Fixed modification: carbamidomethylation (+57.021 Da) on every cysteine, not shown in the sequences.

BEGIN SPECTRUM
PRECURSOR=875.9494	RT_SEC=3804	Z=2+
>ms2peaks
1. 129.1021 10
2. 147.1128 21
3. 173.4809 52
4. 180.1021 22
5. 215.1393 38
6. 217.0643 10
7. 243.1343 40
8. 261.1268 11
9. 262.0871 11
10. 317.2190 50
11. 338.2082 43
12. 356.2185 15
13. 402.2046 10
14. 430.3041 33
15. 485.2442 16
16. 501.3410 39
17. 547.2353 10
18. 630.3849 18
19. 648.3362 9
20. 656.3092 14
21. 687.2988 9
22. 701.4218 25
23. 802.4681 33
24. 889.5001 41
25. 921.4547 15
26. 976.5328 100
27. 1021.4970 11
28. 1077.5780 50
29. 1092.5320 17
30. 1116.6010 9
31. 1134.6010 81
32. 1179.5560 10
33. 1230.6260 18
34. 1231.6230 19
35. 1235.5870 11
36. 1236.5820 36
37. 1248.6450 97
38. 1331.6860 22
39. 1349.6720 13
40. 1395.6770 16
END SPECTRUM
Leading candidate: ELLM(+15.99)NGTSSTAEAIGLK
How sure: confident, 99%
Modifications: oxidation on M4; Chemical formula: C73H127N19O28S; Precursor mass error: +1.4 ppm; Explained intensity: 79%; Bond coverage: 14 of 16; Measured neutral mass: 1749.884 Da; Residues the ladder does not order: E1-L2, G15-L16
Interpreted peaks: y10 (976.5328), y13 (1248.6450), y12 (1134.6010), y11 (1077.5780), y3 (317.2190), b3-H2O (338.2082), y9 (889.5001), b2 (243.1343), y5 (501.3410), a2 (215.1393), y4 (430.3041), y8 (802.4681), y7 (701.4218), y14-CH4SO (1331.6860), y1 (147.1128), y13-NH3 (1231.6230), y13-H2O (1230.6260), y6 (630.3849), b4-H2O (485.2442), y14 (1395.6770), b3 (356.2185), b6-H2O (656.3092), internal-LM(+15.99) (261.1268), internal-M(+15.99)N (262.0871), y1-H2O (129.1021), y12-H2O (1116.6010)

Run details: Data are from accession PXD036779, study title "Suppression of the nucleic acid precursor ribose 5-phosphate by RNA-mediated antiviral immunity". Organism(s): Homo sapiens. Conditions of this sample: strain: HEK293 (PKR suppressed); material: cells; time: 48 h after transfection; extract: GFP-Trap pull-down, tryptic digest. Protein cleavage by trypsin. Spectra were acquired on Orbitrap Fusion.